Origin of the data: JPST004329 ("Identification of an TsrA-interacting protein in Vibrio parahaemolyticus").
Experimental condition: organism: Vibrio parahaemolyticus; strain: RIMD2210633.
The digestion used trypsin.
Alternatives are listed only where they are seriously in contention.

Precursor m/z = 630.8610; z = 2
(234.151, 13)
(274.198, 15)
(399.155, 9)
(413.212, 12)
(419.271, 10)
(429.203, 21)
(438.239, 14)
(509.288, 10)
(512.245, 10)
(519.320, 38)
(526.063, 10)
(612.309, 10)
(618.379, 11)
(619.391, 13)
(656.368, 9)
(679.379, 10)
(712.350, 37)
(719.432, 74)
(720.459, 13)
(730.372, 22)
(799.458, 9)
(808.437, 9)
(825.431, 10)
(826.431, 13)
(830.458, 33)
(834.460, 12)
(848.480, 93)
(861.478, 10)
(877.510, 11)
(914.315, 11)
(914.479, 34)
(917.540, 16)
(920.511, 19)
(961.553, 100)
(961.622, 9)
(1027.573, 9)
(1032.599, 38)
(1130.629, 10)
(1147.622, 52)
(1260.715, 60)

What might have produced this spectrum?
IDALETVTIASK (0.99)

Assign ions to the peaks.
DALE internal	429.203
y_5	519.320
y_6	618.379
y_7	719.432
b_8-H2O	825.431
y_8-H2O	830.458
y_8	848.480
y_9	961.553
b_10	1027.573
y_10	1032.599
y_11	1147.622
parent	1260.715

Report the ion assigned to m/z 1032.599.
The annotation at m/z 1032.599 is y_10, which stands for the last 10 residues (ALETVTIASK), charge 1+.

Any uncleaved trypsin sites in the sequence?
Zero missed sites.

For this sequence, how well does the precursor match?
With a calculated m/z of 630.8559, the error comes to +8.1 ppm.